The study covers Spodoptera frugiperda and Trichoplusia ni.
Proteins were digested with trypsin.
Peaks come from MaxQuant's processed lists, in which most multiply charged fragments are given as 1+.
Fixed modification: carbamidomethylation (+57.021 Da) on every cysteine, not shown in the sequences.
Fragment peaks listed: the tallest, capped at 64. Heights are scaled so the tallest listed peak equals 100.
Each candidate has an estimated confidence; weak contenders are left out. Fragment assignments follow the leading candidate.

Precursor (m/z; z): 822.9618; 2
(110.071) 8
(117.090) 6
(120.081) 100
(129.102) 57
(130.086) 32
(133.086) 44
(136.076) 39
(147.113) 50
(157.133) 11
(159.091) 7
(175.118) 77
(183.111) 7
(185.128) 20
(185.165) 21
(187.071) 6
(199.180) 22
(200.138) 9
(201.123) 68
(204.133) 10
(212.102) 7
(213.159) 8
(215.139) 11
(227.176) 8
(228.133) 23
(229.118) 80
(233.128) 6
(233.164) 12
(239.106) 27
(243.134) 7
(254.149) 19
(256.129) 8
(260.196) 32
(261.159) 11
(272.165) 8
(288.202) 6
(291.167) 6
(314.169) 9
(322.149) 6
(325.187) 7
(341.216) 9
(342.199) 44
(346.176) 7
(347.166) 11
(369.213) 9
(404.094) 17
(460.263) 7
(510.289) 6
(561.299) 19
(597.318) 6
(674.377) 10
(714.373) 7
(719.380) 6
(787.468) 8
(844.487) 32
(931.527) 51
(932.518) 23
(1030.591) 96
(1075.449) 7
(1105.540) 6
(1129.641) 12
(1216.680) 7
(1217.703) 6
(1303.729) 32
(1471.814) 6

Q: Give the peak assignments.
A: 175.118 (y1 +R); 347.166 (y3 +GD); 561.299 (y5 +TI); 674.377 (y6 +L); 787.468 (y7 +L); 844.487 (y8 +G); 931.527 (y9 +S); 1030.591 (y10 +V); 1129.641 (y11 +V); 1216.680 (y12 +S); 1303.729 (y13 +S); 229.118 (b2 +DL); 342.199 (b3 +I); 597.318 (b6-18); 201.123 (a2); 199.180 (int(LI-28)); 215.139 (int(LT)); 227.176 (int(LI))

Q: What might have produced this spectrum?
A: DLISSVVSGLLTIGDR [99%]

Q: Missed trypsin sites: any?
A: Count: 0.